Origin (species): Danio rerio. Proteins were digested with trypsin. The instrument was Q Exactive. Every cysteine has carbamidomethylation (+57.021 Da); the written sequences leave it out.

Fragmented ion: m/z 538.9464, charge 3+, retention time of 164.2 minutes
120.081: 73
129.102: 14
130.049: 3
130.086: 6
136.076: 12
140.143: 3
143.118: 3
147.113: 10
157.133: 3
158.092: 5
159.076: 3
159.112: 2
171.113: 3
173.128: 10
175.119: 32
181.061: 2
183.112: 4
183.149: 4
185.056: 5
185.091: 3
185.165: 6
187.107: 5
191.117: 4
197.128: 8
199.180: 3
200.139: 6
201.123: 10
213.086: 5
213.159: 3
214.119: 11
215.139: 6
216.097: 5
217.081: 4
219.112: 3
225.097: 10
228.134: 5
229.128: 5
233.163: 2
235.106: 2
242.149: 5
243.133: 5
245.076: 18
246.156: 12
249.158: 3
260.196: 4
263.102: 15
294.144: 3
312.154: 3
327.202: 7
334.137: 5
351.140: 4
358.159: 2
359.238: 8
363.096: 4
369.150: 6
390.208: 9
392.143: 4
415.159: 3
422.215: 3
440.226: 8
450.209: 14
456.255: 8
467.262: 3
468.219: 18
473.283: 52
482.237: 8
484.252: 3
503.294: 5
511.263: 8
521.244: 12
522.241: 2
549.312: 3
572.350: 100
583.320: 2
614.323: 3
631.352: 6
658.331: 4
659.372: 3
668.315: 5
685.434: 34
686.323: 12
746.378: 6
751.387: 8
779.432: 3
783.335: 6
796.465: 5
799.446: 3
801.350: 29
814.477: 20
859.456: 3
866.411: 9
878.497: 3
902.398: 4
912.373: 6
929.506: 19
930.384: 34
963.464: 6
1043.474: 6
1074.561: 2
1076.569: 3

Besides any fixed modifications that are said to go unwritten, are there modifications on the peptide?
Nope.

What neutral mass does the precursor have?
By the relation M = (m/z − 1.00728) × 3, M is 1613.817 Da.

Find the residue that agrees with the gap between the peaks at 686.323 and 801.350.
The residue matching the gap of 115.027 is aspartate (D), residue mass 115.027.

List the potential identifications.
1. HSGSVAFDEIVNIAR: 0.99

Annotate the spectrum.
| m/z | ion |
|---|---|
| 175.119 | y1 |
| 246.156 | y2 |
| 359.238 | y3 |
| 473.283 | y4 |
| 572.350 | y5 |
| 685.434 | y6 |
| 814.477 | y7 |
| 929.506 | y8 |
| 1076.569 | y9 |
| 225.097 | b2 |
| 369.150 | b4 |
| 468.219 | b5 |
| 686.323 | b7 |
| 801.350 | b8 |
| 930.384 | b9 |
| 1043.474 | b10 |
| 522.241 | b10(2+) |
| 158.092 | y1-NH3 |
| 229.128 | y2-NH3 |
| 456.255 | y4-NH3 |
| 796.465 | y7-H2O |
| 351.140 | b4-H2O |
| 450.209 | b5-H2O |
| 521.244 | b6-H2O |
| 668.315 | b7-H2O |
| 783.335 | b8-H2O |
| 912.373 | b9-H2O |
| 440.226 | a5 |
| 658.331 | a7 |
| 902.398 | a9 |
| 143.118 | internal VA-CO |
| 159.112 | internal SV-CO |
| 171.113 | internal VA |
| 185.165 | internal IV-CO |
| 187.107 | internal SV |
| 191.117 | internal AF-CO |
| 200.139 | internal NI-CO |
| 213.159 | internal IV |
| 214.119 | internal VN |
| 215.139 | internal EI-CO |
| 217.081 | internal DE-CO |
| 219.112 | internal AF |
| 228.134 | internal NI |
| 235.106 | internal FD-CO |
| 243.133 | internal EI |
| 245.076 | internal DE |
| 263.102 | internal FD |
| 327.202 | internal IVN |
| 334.137 | internal AFD |
| 358.159 | internal DEI |
| 392.143 | internal FDE |
| 120.081 | imm(F) |

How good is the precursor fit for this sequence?
Theoretical m/z 538.9460; mass error +0.7 ppm.

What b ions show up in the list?
b2, b4, b5, b7, b8, b9 and b10.